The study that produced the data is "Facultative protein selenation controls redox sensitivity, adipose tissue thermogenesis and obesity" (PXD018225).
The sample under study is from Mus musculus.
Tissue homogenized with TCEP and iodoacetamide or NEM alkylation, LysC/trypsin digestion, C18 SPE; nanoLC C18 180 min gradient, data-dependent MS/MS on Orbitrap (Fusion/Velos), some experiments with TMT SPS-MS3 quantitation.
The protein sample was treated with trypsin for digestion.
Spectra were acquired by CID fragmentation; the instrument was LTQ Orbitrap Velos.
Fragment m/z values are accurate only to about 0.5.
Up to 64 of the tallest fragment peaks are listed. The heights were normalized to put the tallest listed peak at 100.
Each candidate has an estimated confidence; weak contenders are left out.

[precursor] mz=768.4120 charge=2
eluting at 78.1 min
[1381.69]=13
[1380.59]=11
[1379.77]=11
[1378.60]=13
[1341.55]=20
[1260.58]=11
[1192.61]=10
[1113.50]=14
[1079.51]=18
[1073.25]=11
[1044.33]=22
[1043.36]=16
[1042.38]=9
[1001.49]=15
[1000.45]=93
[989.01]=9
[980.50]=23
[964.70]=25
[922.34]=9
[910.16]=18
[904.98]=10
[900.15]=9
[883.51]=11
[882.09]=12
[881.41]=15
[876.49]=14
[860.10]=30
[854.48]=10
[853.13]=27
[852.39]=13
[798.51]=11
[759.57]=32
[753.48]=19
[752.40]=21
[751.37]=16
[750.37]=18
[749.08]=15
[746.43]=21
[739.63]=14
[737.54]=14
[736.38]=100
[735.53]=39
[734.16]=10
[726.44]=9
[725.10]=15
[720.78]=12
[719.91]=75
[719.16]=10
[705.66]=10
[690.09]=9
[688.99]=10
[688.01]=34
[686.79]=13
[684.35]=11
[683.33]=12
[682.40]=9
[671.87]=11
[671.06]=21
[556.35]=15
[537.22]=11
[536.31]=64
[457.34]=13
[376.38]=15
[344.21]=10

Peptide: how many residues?
10 amino acid residues.

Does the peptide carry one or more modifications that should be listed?
Yes, the following: a TMT 6/10/11-plex tag on the N-terminus and N-ethylmaleimide on C4.

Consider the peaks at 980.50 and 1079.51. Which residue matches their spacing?
The observed gap, 99.01, agrees with the residue mass of valine (V), 99.07.

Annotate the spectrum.
536.31 → y4
752.40 → y6 +TD
980.50 → y7 +C[+125.0477]
1079.51 → y8 +V
1192.61 → y9 +L
344.21 → b1 +[+229.1629]-N
457.34 → b2 +L
556.35 → b3 +V
1000.45 → b6 +C[+125.0477]TD
1113.50 → b7 +L
1260.58 → b8 +F
759.57 → prec-18^2
537.22 → y4+i
1001.49 → b6+i

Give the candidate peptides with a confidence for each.
[+229.1629]-NLVC[+125.0477]TDLFTR (confident)

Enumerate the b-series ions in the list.
b1, b2, b3, b6, b7 and b8.